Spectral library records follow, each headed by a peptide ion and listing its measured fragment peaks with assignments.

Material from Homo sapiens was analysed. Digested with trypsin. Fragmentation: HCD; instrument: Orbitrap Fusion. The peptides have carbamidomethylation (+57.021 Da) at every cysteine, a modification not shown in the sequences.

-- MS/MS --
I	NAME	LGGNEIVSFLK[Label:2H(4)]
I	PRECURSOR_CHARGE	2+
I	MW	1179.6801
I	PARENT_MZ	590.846
mz,intensity,assignment
120.081,51,imm. F
126.519,13,
130.856,14,
133.737,12,
136.075,18,
141.898,14,
143.837,11,
151.138,17,y(1)
173.129,68,
210.026,38,
227.104,17,
284.172,17,
471.215,21,b(5)
498.325,60,y(4)
499.318,18,
566.366,81,
574.106,19,
597.395,59,y(5)
710.476,44,y(6)
713.435,31,
746.376,22,
839.514,35,y(7)
1010.590,28,y(9)
1067.607,100,y(10)
How sure: 0.99